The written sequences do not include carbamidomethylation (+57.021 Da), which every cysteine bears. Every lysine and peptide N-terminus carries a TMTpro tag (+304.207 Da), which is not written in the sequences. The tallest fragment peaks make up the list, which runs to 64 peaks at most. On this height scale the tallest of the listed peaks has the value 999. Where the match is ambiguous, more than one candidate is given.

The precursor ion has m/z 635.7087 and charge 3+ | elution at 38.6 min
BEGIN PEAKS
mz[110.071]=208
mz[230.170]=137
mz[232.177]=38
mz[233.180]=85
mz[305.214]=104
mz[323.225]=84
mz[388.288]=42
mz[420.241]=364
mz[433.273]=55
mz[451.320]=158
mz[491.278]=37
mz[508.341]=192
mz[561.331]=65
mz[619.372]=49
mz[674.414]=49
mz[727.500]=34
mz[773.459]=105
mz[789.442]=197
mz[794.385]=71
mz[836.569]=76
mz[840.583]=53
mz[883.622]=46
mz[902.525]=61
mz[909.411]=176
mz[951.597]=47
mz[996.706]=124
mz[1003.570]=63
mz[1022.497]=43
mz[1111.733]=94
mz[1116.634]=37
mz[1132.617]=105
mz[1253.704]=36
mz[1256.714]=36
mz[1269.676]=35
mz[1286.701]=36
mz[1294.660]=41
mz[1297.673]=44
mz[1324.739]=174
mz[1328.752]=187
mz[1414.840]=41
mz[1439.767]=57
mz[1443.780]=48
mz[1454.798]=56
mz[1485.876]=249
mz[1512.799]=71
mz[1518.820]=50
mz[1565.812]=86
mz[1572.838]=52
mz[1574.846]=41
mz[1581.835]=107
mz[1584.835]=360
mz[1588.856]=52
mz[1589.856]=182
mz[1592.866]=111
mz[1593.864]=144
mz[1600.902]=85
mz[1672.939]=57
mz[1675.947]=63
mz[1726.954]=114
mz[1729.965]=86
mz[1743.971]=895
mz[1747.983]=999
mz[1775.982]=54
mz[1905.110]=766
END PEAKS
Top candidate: N(+0.98)ATSDDIKK
Estimated confidence: very strong, 99%
Could also be: none
Chemical formula: C64[13C]21H144N14[15N]6O27 | Mass error: +0.3 ppm | Intensity explained: 28% | Bond coverage: 6 of 8 | Protein's organism: Rattus norvegicus
Peak assignments:
cleaved tag: 305.214
b1: 420.241
y1: 451.320
b2: 491.278
b5: 794.385
y2: 883.622
b6: 909.411
y3: 996.706
b7: 1022.497
y4: 1111.733
y7: 1414.840
b8: 1454.798
y8: 1485.876
parent: 1905.110

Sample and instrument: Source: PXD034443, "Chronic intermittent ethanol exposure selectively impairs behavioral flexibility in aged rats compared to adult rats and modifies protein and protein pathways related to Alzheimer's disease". Organism(s): Rattus norvegicus. Conditions of this sample: material: hippocampus; time: aged (70 weeks old at start); tmt mix: ethanol gavage and water gavage rats; fraction: 22. Protein digestion was performed with trypsin. Analysis was carried out on Q Exactive HF.